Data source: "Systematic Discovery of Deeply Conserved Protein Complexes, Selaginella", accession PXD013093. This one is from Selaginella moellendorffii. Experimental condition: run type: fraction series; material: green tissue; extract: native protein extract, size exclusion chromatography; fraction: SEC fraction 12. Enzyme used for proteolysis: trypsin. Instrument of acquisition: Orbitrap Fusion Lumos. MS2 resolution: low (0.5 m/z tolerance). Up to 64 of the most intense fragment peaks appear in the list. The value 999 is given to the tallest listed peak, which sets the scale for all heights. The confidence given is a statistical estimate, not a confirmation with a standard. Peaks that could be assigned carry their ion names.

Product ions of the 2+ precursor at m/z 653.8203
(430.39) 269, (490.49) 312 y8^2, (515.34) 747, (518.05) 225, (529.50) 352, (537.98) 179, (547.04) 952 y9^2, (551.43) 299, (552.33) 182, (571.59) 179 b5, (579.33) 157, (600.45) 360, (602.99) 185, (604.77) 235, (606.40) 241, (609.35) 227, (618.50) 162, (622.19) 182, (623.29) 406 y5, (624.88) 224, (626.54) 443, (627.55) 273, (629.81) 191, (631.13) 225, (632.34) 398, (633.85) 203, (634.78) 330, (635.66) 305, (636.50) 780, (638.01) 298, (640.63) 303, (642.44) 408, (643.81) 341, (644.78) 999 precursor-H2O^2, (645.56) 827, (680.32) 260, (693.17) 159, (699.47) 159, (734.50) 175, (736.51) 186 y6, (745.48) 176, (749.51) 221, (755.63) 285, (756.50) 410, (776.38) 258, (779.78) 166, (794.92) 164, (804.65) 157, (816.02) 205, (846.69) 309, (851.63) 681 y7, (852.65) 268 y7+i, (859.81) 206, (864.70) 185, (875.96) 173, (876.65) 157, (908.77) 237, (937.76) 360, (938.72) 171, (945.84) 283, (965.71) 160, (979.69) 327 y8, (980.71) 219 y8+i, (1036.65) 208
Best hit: DVLQDIM[Oxidation]NNTK (confidence 98%)
Modified residues: oxidation on M7; Molecular formula: C53H91N15O21S; Precursor error: +2.0 ppm; Bond coverage: 5 of 10; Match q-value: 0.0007; Precursor neutral mass: 1305.626 Da